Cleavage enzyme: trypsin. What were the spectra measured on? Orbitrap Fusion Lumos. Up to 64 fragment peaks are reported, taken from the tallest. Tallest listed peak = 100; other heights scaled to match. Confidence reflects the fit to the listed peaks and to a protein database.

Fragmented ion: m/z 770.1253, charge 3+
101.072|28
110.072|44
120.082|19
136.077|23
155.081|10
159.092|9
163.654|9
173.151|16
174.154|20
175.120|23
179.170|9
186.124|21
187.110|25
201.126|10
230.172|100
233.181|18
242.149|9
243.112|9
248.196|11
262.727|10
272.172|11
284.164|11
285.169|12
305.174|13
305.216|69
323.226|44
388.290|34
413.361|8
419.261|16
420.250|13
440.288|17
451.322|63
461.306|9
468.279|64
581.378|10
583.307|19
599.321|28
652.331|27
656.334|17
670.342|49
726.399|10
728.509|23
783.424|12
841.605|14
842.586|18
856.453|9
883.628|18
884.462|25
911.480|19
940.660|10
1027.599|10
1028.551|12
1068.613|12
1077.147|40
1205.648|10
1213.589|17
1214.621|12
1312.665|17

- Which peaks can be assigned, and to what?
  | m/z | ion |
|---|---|
| 451.322 | y1 +K[TMTpro] |
| 883.628 | y2 +K[TMTpro] |
| 468.279 | b1 +[TMTpro]-Y |
| 599.321 | b2 +M |
| 656.334 | b3 +G |
| 884.462 | b5 +DL |
| 1213.589 | b9 |
| 1312.665 | b10 +V |
| 440.288 | a1 |
| 243.112 | internal GGQ |
| 101.072 | Q immonium |
| 136.077 | Y immonium |
| 305.216 | intact tag |

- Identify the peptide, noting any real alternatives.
  [TMTpro]-YMGDLSGGQVLK[TMTpro]K[TMTpro]
Match confidence: confident

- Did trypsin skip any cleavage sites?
  Missed sites: 1, after K12.

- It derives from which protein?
  Heme oxygenase 2 (Hmox2, O70252), residues 156 to 168.

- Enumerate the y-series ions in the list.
  y1 and y2.

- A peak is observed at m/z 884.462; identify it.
  Peak m/z 884.462 -> b5: the first 5 residues (YMGDL), charge 1+.